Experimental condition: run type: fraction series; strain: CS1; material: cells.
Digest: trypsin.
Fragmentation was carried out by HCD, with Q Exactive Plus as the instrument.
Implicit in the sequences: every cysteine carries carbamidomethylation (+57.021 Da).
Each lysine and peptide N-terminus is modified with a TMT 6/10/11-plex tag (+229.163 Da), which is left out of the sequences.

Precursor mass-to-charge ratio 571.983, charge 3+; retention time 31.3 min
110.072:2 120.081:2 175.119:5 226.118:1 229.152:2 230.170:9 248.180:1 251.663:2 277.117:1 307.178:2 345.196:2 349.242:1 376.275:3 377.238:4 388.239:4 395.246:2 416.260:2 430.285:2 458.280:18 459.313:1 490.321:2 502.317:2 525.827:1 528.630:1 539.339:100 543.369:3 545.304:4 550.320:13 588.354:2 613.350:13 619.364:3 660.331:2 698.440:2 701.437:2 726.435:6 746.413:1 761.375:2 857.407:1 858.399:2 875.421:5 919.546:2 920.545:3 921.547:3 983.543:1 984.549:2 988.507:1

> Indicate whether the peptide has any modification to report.
None.

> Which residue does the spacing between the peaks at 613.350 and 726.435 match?
Observed 113.085, residue mass 113.084, matched to leucine or isoleucine (L/I).

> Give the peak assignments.
175.12 [y1]; 416.26 [y4]; 545.30 [y5]; 660.33 [y6]; 761.38 [y7]; 875.42 [y8]; 988.51 [y9]; 388.24 [b2]; 613.35 [b4]; 726.44 [b5]; 857.41 [y8-18]; 858.40 [y8-17]; 698.44 [a5]; 230.17 [tag ion]

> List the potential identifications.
{"GTPQIINTDEGALR": "very high"}